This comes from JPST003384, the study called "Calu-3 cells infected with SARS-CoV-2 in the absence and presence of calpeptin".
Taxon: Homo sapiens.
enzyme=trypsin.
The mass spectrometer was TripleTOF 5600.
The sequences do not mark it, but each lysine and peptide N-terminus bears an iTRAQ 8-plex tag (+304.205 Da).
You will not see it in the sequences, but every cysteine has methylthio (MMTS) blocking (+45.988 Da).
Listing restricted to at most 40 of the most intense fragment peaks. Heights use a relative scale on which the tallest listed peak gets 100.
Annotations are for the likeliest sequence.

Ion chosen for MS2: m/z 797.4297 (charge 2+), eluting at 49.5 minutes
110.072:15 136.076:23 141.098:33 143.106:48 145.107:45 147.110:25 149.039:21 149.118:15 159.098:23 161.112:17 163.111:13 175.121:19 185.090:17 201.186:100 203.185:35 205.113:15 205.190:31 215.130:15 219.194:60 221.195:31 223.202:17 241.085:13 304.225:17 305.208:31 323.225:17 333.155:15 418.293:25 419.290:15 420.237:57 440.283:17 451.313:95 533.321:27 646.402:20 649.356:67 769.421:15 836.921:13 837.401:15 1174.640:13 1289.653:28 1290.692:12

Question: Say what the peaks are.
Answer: 305.208 is whole tag, 420.237 is b1, 451.313 is y1, 533.321 is b2, 646.402 is b3

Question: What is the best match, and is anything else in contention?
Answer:
1. DLLNCSFK, 0.98

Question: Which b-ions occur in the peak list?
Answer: b1, b2 and b3.

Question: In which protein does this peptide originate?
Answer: Nicotinamide phosphoribosyltransferase (NAMPT, P43490), residues 393 to 400.